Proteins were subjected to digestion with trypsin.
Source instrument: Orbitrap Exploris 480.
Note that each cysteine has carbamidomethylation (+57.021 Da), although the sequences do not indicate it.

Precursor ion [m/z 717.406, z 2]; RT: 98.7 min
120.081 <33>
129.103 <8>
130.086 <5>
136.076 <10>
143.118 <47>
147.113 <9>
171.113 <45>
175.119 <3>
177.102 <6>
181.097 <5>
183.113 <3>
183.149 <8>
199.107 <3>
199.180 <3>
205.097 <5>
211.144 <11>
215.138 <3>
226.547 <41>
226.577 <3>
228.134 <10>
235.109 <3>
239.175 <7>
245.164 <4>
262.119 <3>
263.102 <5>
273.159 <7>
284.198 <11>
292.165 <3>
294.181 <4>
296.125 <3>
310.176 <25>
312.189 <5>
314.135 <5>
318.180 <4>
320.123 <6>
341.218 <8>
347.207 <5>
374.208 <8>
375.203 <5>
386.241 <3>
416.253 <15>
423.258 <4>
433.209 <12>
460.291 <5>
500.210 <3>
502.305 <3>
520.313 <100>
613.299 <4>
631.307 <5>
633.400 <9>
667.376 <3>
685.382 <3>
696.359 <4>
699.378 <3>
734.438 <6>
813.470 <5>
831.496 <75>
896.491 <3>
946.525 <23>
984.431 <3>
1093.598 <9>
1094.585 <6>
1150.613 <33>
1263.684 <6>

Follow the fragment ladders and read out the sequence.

The 2+ precursor at m/z 717.406 corresponds to a neutral mass of 1432.797 Da.

Take water plus a proton (19.018) as the start and read the y series from the C-terminus:
y1 147.113: +128.095 = K
y2 310.176: +163.063 = Y
y3 423.258: +113.082 = L/I
y4 520.313: +97.055 = P
y5 633.400: +113.087 = L/I
y6 734.438: +101.038 = T
y7 831.496: +97.058 = P
y8 946.525: +115.029 = D
y9 1093.598: +147.073 = F
y10 1150.613: +57.015 = G
y11 1263.684: +113.071 = L/I
Taking the last y ion from MH+ leaves 170.12 = a gap that could be A + V, or G + L/I

b series from the N-terminal end, starting value H+ (1.007):
b2 171.113: +170.106 = a gap that could be A + V, or G + L/I
b3 284.198: +113.085 = L/I
b4 341.218: +57.020 = G

Sequence with mass gaps: [170.106]LGFDPTLPLYK. I and L are not distinguished.

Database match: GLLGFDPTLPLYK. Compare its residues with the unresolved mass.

170.106 Da is GL, whose residues add up to 170.106.
Total: 1432.797 Da calculated, 1432.797 Da from the precursor.

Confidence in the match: secure
Assigned peaks: 147.113 y1; 310.176 y2; 423.258 y3; 520.313 y4; 633.400 y5; 734.438 y6; 831.496 y7; 416.253 y7^2+; 946.525 y8; 1093.598 y9; 1150.613 y10; 1263.684 y11; 171.113 b2; 284.198 b3; 341.218 b4; 129.103 y1-H2O; 130.086 y1-NH3; 292.165 y2-H2O; 502.305 y4-H2O; 896.491 b9-H2O; 143.118 a2; 177.102 int. GF-CO; 181.097 int. PT-H2O; 183.149 int. LP-CO; 199.107 int. PT; 205.097 int. GF; 211.144 int. LP; 215.138 int. TL; 235.109 int. FD-CO; 263.102 int. FD; 296.125 int. DPT-H2O; 314.135 int. DPT; 318.180 int. LGF; 320.123 int. GFD; 374.208 int. PLY; 433.209 int. LGFD; 120.081 imm. F; 136.076 imm. Y